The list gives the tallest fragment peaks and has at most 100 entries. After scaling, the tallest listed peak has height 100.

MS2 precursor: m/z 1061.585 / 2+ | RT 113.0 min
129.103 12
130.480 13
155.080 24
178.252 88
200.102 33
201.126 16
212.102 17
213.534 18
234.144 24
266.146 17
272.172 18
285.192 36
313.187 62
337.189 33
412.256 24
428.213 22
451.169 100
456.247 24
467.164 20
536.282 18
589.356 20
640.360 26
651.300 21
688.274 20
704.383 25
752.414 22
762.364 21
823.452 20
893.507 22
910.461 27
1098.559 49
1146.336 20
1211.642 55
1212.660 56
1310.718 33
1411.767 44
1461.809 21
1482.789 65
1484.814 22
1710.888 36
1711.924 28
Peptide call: AAGLVDIATVLSTSAYLIESK, 0.99
Modifications: none | Formula: C95H160N22O32 | Calculated mass: 2121.1569 Da | Intensity explained: 50% | Observed mass: 2121.155 Da | Residues whose order the peaks leave open: A1-G3, D6-I7, S12-T13, L17-E19, S20-K21
Fragment assignments: 234.14 = y2+, 589.36 = y5+, 752.41 = y6+, 823.45 = y7+, 1098.56 = y10+, 1211.64 = y11+, 1310.72 = y12+, 1411.77 = y13+, 1482.79 = y14+, 1710.89 = y16+, 200.10 = b3+, 313.19 = b4+, 412.26 = b5+, 640.36 = b7+, 1212.66 = b13+, 129.10 = y1-H2O+, 893.51 = b10-H2O+, 285.19 = a4+

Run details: Sample details: organism: Saccharomyces cerevisiae. Digestion of the proteins employed trypsin. Fragmented using HCD.